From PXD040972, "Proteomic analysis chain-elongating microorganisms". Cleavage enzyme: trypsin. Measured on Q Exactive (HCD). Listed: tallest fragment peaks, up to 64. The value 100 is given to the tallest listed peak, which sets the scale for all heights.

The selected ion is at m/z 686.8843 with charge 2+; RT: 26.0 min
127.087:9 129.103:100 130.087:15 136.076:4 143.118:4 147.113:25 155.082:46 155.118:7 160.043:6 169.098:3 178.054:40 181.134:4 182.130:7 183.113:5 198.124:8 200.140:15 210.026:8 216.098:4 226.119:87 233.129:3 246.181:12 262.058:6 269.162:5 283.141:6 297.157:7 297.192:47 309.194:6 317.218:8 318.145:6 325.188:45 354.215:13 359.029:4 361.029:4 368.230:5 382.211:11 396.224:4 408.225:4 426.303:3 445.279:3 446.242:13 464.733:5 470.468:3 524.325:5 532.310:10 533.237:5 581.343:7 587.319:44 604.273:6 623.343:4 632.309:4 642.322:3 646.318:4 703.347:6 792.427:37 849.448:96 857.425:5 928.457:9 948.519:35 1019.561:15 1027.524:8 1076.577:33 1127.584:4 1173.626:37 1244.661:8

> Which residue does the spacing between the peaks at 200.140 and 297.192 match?
The gap amounts to 97.052; the matching residue is proline (P) at residue mass 97.053.

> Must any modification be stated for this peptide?
No, there is none to report.

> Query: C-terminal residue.
It is lysine (K).

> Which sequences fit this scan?
KAPGAVGPYSQAVK (prob. 99%)

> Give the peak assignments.
127.087 -> int. PG-CO, 129.103 -> y1-H2O, 130.087 -> y1-NH3, 136.076 -> imm. Y, 147.113 -> y1, 155.082 -> int. PG, 169.098 -> int. AP, 182.130 -> b2-H2O, 183.113 -> b2-NH3, 200.140 -> b2, 216.098 -> int. SQ, 226.119 -> int. APG, 246.181 -> y2, 297.157 -> int. APGA, 297.192 -> b3, 317.218 -> y3, 318.145 -> int. GPY, 325.188 -> int. PGAV, 354.215 -> b4, 382.211 -> int. PGAVG, 408.225 -> b5-NH3, 445.279 -> y4, 524.325 -> b6, 532.310 -> y5, 581.343 -> b7, 587.319 -> y12²⁺, 646.318 -> int. PYSQAV, 792.427 -> y7, 849.448 -> y8, 948.519 -> y9, 1019.561 -> y10, 1076.577 -> y11, 1127.584 -> b12, 1173.626 -> y12, 1244.661 -> y13

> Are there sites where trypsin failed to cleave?
The number of missed sites is 1: after K1.

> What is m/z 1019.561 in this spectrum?
The peak at m/z 1019.561 is assigned to y10, which represents the last 10 residues (AVGPYSQAVK), charge 1+.

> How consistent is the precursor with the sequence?
Using the theoretical m/z of 686.8828, one obtains an error of +2.2 ppm.

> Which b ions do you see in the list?
b2, b3, b4, b6, b7 and b12.